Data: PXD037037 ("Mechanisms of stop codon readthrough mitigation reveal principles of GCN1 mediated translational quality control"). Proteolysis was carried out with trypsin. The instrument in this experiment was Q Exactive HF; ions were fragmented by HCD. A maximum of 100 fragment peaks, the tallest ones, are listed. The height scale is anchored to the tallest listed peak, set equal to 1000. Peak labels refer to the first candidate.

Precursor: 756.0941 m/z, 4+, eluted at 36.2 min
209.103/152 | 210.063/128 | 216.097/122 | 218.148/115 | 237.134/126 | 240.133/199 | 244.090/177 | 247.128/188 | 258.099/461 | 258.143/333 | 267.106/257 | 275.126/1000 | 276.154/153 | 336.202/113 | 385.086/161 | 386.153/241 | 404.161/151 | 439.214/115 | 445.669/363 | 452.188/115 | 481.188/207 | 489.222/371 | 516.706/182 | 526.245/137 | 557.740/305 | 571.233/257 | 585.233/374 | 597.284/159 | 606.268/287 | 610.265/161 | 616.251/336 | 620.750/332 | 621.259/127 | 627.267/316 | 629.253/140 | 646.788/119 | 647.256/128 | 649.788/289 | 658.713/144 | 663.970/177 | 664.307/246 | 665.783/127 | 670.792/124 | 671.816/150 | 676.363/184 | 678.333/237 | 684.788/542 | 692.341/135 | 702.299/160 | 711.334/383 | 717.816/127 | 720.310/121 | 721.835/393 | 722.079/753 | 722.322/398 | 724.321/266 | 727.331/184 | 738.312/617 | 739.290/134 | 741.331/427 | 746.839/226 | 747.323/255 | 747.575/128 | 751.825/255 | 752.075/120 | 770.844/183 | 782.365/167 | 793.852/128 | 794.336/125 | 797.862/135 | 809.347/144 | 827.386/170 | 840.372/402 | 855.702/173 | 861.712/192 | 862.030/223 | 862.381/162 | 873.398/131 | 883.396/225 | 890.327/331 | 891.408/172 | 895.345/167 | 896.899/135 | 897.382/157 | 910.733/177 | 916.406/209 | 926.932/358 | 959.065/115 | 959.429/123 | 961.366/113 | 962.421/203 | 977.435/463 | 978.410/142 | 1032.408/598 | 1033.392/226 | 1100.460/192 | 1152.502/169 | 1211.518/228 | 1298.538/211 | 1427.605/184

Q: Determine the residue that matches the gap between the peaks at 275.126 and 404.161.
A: The spacing of 129.035 matches glutamate (E), whose residue mass is 129.043.

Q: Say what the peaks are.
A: 276.154 -> y(2) +EK; 439.214 -> y(3) +Y; 526.245 -> y(4) +S; 597.284 -> y(5) +A; 711.334 -> y(6) +N; 840.372 -> y(7) +E; 977.435 -> y(8) +H; 489.222 -> y(8) 2+; 557.740 -> y(9) 2+ +H; 1211.518 -> y(10) +P; 606.268 -> y(10) 2+; 649.788 -> y(11) 2+ +S; 1427.605 -> y(12) +E; 770.844 -> y(13) 2+ +I; 827.386 -> y(14) 2+ +I; 891.408 -> y(15) 2+ +Q; 926.932 -> y(16) 2+ +A; 663.970 -> y(17) 3+ +H; 873.398 -> y(24) 3+; 916.406 -> y(25) 3+ +E; 275.126 -> b(2) +HH; 404.161 -> b(3) +E; 647.256 -> b(5) +NE; 890.327 -> b(8) +AGD; 445.669 -> b(8) 2+; 961.366 -> b(9) +A; 481.188 -> b(9) 2+; 1032.408 -> b(10) +A; 516.706 -> b(10) 2+; 585.233 -> b(11) 2+ +H; 620.750 -> b(12) 2+ +A; 684.788 -> b(13) 2+ +Q; 741.331 -> b(14) 2+ +I; 797.862 -> b(15) 2+ +I; 862.381 -> b(16) 2+ +E; 861.712 -> b(24) 3+; 959.065 -> b(26) 3+ +YE; 258.143 -> y(2)-H2O; 959.429 -> y(8)-H2O; 386.153 -> b(3)-H2O; 629.253 -> b(5)-H2O; 896.899 -> b(17)-H2O 2+; 897.382 -> b(17)-NH3 2+; 247.128 -> a(2); 751.825 -> p-NH3 4+; 209.103 -> int. AH; 216.097 -> int. EN-CO; 244.090 -> int. EN; 267.106 -> int. HE; 452.188 -> int. HENA; 664.307 -> y(17) 3+ isotope; 752.075 -> p-NH3 4+ isotope

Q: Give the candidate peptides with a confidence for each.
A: HHENEAGDAAHAQIIESPHHENASYEK (confident)